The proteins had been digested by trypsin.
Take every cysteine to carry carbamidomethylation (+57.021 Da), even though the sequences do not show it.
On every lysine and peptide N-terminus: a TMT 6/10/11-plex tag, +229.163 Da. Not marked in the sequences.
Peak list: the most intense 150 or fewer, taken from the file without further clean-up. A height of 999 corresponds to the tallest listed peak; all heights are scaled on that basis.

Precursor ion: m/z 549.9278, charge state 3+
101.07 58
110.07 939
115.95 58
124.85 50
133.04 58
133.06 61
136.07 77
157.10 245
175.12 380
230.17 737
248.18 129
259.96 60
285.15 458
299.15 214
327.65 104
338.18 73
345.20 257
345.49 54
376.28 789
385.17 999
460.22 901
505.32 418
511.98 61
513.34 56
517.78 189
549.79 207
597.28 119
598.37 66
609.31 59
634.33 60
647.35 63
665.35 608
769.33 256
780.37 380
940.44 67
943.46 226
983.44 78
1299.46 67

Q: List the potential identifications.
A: DDHGDVDCEK (confidence 99%)

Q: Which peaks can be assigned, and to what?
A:
385.17 b5 2+
110.07 imm(H)
460.22 b2
376.28 y1
230.17 whole tag
665.35 y3
505.32 y2
780.37 y4
345.20 b1
769.33 b5
299.15 b3 2+
597.28 b3
327.65 b4 2+
983.44 b7
133.04 imm(C(cam))

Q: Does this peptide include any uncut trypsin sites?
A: Missed sites: 0.

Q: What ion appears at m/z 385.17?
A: At m/z 385.17: b5 2+, corresponding to the first 5 residues (DDHGD), charge 2+.

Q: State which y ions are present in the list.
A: y1, y2, y3 and y4.